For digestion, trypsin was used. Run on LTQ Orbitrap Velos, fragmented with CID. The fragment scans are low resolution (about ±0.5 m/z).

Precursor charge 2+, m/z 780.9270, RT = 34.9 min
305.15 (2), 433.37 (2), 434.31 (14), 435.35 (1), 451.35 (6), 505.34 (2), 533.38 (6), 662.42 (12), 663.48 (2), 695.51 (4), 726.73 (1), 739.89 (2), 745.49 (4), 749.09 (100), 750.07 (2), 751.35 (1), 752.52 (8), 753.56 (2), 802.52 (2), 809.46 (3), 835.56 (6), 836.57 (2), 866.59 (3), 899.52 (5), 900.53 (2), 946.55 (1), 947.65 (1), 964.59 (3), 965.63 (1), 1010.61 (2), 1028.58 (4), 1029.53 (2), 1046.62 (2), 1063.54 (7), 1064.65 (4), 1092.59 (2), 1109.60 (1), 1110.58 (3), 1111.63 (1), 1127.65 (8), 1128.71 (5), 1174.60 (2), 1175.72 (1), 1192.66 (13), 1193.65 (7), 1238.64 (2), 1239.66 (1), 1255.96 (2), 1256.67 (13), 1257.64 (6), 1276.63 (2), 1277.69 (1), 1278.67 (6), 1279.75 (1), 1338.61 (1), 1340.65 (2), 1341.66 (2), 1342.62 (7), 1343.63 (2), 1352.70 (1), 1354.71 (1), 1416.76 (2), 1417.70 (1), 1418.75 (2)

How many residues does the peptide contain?
Its length is 8 residues.

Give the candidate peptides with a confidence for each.
- [iTRAQ8plex]-EVEM[Oxidation]GPFK[iTRAQ8plex] (99%)

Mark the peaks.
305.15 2 ?
433.37 2 ?
434.31 14 b1
435.35 1 b1 13C
451.35 6 y1
505.34 2 ?
533.38 6 b2
662.42 12 b3
663.48 2 b3 13C
695.51 4 y3
726.73 1 ?
739.89 2 ?
745.49 4 ?
749.09 100 ?
750.07 2 ?
751.35 1 ?
752.52 8 y4
753.56 2 y4 13C
802.52 2 ?
809.46 3 b4
835.56 6 ?
836.57 2 ?
866.59 3 b5
899.52 5 y5
900.53 2 y5 13C
946.55 1 ?
947.65 1 ?
964.59 3 ?
965.63 1 ?
1010.61 2 ?
1028.58 4 y6
1029.53 2 y6 13C
1046.62 2 ?
1063.54 7 ?
1064.65 4 ?
1092.59 2 ?
1109.60 1 ?
1110.58 3 ?
1111.63 1 ?
1127.65 8 y7
1128.71 5 y7 13C
1174.60 2 ?
1175.72 1 ?
1192.66 13 ?
1193.65 7 ?
1238.64 2 ?
1239.66 1 ?
1255.96 2 ?
1256.67 13 ?
1257.64 6 ?
1276.63 2 ?
1277.69 1 ?
1278.67 6 ?
1279.75 1 ?
1338.61 1 ?
1340.65 2 ?
1341.66 2 ?
1342.62 7 ?
1343.63 2 ?
1352.70 1 ?
1354.71 1 ?
1416.76 2 ?
1417.70 1 ?
1418.75 2 ?

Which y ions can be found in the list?
y1, y3, y4, y5, y6 and y7.

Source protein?
Cullin-associated NEDD8-dissociated protein 1 (Cand1, P97536, Rattus norvegicus), residues 1065 to 1072 (not unique: other genes encoding it, 1).